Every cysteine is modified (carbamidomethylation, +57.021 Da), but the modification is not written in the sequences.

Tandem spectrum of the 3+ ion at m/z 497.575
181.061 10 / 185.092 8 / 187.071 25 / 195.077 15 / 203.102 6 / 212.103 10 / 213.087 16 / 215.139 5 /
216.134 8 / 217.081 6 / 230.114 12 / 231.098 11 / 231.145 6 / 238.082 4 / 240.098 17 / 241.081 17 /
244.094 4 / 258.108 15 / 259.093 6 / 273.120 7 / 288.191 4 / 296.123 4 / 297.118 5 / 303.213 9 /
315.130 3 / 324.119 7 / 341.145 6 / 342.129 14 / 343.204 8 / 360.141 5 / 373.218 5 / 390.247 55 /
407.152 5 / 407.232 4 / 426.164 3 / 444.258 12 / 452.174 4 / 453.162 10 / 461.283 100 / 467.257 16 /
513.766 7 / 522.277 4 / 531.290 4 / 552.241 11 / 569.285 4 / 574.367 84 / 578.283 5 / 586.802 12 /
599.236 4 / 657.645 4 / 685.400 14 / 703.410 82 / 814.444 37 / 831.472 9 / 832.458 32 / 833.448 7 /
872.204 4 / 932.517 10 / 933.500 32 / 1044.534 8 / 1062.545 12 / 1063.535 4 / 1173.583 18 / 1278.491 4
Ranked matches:
1. GGGEQETQ(deam)ELASKR, probability 95%
PTMs: deamidation on Q8; Elemental formula: C59H99N19O26; Calculated monoisotopic mass: 1489.7009 Da; Matched intensity: 79%; From protein: Transcriptional regulator protein Pur-beta (PURB, Q96QR8); Residues: 25-38; Protein's organism: Homo sapiens; Precursor neutral mass: 1489.703 Da; Order not shown by the fragments: G1-Q5, K13-R14
Annotation:
  187.071 int GE
  203.102 int ET-CO
  213.087 int ET-H2O
  216.134 int SK
  230.114 int EQ-CO
  231.098 int ET
  231.145 y4²⁺
  240.098 int EQ-H2O
  241.081 int Q(deam)E-H2O
  244.094 int GGE
  258.108 int EQ
  259.093 int Q(deam)E
  297.118 int GEQ-H2O
  303.213 y2
  315.130 int GEQ
  342.129 int ETQ(deam)-H2O
  343.204 y6-H2O²⁺
  360.141 int ETQ(deam)
  373.218 y3-NH3
  390.247 y3
  444.258 y4-NH3
  461.283 y4
  467.257 y8²⁺
  574.367 y5
  586.802 y10-H2O²⁺
  685.400 y6-H2O
  703.410 y6
  814.444 y7-H2O
  832.458 y7
  933.500 y8
  1044.534 y9-H2O
  1062.545 y9
  1173.583 y10-NH3

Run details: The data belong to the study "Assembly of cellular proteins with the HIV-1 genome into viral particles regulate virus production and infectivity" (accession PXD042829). Sample species: Homo sapiens. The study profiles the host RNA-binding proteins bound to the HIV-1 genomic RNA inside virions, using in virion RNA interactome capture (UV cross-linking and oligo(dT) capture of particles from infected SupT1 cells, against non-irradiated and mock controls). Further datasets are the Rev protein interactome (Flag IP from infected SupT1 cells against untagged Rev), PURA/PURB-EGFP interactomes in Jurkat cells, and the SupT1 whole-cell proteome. Recorded for this sample: strain: Jurkat Flp-In T-REx; material: GFP-trap immunoprecipitate from cell lysate. Protease for the digest: trypsin. Mass spectrometer: Q Exactive. Processing: isotope clusters collapsed and converted to charge 1; other peaks left as measured.